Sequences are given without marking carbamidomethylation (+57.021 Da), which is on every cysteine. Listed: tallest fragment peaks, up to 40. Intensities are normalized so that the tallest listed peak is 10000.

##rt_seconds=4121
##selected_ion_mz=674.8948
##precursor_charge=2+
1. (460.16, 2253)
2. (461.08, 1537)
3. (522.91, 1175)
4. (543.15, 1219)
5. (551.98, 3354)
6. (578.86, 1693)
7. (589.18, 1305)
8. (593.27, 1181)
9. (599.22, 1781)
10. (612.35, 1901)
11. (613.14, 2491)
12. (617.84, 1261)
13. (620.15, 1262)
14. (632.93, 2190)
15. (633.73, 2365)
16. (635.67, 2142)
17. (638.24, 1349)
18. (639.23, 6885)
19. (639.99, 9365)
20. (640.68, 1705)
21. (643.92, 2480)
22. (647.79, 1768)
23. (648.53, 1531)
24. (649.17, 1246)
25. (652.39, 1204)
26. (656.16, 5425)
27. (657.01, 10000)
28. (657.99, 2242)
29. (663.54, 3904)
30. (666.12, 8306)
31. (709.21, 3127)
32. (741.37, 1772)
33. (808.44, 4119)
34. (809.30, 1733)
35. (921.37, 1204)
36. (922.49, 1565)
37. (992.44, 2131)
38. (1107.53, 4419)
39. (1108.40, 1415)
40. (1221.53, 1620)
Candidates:
1. KLDALVTFSNLK	99%
Modified residues: none
Precursor error: -0.9 ppm
Bonds covered: 6 of 11
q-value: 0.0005
Protein match: Uncharacterized protein (PIBRA_LOCUS5244, A0A9P0TBM8)
Residues: 23-34
Residues whose order the peaks leave open: K1-L2, F8-K12
Matched peaks: 666.12 -> precursor-H2O++, 709.21 -> y6+, 741.37 -> b7+, 808.44 -> y7+, 809.30 -> y7+ isotope, 921.37 -> y8+, 992.44 -> y9+, 1107.53 -> y10+, 1108.40 -> y10+ isotope

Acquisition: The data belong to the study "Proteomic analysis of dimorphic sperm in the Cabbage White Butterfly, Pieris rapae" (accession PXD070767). Sample from Pieris rapae rapae. Recorded for this sample: health: wild-caught adult male. The peptides result from digestion with trypsin. Precursors were fragmented using CID; instrument: Orbitrap Fusion Lumos. Fragment m/z values are accurate only to about 0.5.